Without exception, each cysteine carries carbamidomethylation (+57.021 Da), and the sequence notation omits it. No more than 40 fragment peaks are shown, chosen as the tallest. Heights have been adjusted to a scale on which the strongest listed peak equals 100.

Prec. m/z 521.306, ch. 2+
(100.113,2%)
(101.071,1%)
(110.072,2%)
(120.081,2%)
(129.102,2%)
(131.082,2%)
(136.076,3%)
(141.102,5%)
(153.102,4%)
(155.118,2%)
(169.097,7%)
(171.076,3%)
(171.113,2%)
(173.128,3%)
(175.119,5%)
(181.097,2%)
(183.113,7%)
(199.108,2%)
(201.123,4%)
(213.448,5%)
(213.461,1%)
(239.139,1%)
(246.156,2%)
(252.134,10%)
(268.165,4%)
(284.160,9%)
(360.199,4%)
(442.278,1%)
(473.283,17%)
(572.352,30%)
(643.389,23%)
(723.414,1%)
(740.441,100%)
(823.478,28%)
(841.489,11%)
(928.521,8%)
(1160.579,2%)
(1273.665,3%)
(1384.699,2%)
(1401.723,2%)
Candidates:
1. LSTPAVINAR	firm, 99%
Mods: none
Elemental formula: C45H80N14O14
Cleavages seen: 9 of 9
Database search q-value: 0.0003
Protein: Anionic trypsin (Q29463)
Location: 113-122
Observed mass: 1040.597 Da
Order taken from the database: none
Fragment assignments:
740.44  y7
572.35  y5
823.48  y8-H2O
643.39  y6
473.28  y4
841.49  y8
284.16  b3-H2O
928.52  y9
169.10  internal PA
183.11  b2-H2O
141.10  internal PA-CO
175.12  y1
360.20  y3
268.17  internal PAV
201.12  b2
173.13  a2
171.11  internal AV
181.10  internal TP-H2O
199.11  internal TP
246.16  y2
723.41  y7-NH3

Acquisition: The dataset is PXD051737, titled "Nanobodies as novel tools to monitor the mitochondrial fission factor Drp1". Source species: Homo sapiens. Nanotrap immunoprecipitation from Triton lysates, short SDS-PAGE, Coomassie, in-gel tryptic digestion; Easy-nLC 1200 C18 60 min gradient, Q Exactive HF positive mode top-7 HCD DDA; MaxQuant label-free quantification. Sample conditions: strain: HEK293; material: cell lysate pull-down (bound fraction); extract: nanotrap immunoprecipitation. The digestion used trypsin. MS/MS acquired on Q Exactive HF. The software merged each recognised isotope cluster into one peak at charge 1.